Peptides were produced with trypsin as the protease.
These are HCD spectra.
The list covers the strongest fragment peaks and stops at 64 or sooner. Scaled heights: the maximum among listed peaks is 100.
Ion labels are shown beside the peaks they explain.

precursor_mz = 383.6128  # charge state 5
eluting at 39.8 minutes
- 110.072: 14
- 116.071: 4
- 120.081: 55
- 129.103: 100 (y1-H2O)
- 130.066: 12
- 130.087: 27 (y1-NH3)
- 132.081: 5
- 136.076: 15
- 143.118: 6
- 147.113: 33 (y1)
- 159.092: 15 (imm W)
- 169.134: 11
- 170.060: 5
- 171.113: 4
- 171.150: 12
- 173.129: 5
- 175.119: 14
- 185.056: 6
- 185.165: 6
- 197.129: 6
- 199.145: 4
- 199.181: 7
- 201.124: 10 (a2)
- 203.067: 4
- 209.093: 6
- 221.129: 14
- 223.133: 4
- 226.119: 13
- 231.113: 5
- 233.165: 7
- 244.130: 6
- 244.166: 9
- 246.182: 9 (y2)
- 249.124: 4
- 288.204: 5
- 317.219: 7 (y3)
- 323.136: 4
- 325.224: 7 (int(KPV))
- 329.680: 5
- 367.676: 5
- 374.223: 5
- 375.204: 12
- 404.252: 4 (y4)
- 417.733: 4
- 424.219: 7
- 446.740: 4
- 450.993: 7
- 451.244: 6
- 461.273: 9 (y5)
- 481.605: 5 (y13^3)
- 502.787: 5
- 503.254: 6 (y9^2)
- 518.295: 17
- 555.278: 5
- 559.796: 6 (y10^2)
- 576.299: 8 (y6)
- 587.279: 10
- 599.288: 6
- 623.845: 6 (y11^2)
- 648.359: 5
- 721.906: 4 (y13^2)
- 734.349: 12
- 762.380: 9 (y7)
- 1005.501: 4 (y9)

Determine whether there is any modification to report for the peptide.
Modifications to report: none.

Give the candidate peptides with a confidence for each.
IDDKPVKIDKWDGSAVK
Reliability: almost certain, 99%
Alternative assignments: none close

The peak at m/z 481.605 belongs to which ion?
For m/z 481.605, the assignment is y13^3: the last 13 residues (PVKIDKWDGSAVK), charge 3+.

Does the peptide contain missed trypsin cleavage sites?
Yes, 2: after K7 and K10.

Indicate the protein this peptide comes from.
Signal peptidase complex subunit 2 (SPCS2, Q15005), residues 41 to 57.